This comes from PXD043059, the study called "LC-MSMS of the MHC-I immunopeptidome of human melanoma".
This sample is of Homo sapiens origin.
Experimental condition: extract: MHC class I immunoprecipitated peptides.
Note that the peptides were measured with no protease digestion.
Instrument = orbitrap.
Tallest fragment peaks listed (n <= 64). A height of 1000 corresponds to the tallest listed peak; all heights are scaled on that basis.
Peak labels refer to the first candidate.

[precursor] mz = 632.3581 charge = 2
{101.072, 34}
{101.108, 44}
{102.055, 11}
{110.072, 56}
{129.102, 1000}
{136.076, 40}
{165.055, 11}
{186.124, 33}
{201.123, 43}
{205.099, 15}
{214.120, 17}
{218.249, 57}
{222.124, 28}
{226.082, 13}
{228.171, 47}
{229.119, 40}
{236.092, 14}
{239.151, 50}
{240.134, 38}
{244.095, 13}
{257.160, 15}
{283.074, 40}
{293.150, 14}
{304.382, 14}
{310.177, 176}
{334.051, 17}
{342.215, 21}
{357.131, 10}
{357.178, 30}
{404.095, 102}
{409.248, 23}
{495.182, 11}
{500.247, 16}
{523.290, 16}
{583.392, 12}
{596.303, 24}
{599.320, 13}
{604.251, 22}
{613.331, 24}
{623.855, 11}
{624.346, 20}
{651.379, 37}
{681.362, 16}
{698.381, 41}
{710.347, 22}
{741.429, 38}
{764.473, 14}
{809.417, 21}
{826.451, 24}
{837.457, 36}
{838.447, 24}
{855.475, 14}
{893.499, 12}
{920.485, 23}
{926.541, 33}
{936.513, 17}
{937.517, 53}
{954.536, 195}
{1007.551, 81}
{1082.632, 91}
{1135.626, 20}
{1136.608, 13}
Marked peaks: 101.072 (imm Q); 101.108 (a1+); 102.055 (imm E); 136.076 (imm Y); 239.151 (b2-H2O+); 240.134 (b2-NH3+); 257.160 (b2+); 293.150 (y2-NH3+); 310.177 (y2+); 342.215 (int KNV); 357.178 (int NEL); 409.248 (y3+); 500.247 (b4+); 523.290 (y4+); 596.303 (b5-NH3+); 613.331 (b5+); 623.855 (prec-NH3++); 651.379 (y5+); 741.429 (b6+); 764.473 (y6+); 837.457 (b7-H2O+); 838.447 (b7-NH3+); 855.475 (b7+); 893.499 (y7+); 926.541 (a8+); 936.513 (b8-H2O+); 937.517 (b8-NH3+); 954.536 (b8+); 1007.551 (y8+); 1082.632 (b9+); 1135.626 (y9+)
What it could be:
* KQNELKNVKY (very high)
Calculated mass: 1262.6983 Da | Error: +2.7 ppm | Cleavages seen: 9 of 9 | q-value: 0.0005 | Protein match: DNA repair protein RAD50 (RAD50, Q92878)